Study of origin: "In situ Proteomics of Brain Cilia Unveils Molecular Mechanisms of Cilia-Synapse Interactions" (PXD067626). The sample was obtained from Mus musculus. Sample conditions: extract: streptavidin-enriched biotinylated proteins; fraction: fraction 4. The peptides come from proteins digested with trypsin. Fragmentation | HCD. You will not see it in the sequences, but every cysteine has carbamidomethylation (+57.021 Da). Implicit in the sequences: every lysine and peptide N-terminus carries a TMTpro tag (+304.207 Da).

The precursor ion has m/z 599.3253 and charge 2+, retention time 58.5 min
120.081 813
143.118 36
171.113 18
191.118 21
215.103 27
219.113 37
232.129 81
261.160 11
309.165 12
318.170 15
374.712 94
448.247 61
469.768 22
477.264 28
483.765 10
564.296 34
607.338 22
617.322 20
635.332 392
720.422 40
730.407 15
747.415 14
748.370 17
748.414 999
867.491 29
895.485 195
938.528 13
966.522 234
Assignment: GDSALFAVN (almost certain)
Modified residues: only the fixed ones | Explained intensity: 93% | Cleavages seen: 6 of 8 | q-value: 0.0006 | Measured neutral mass: 1196.636 Da | Order not shown by the fragments: G1-D2, V8-N9
Peaks accounted for: y2 232.129, b2 477.264, b3 564.296, b4 635.332, b5 748.414, b6 895.485, b7 966.522, y2-NH3 215.103, b4-H2O 617.322, b5-H2O 730.407, a4 607.338, a5 720.422, a6 867.491, a7 938.528, int AV-CO 143.118, int AV 171.113, int FA-CO 191.118, int FA 219.113, int LF 261.160, imm. F 120.081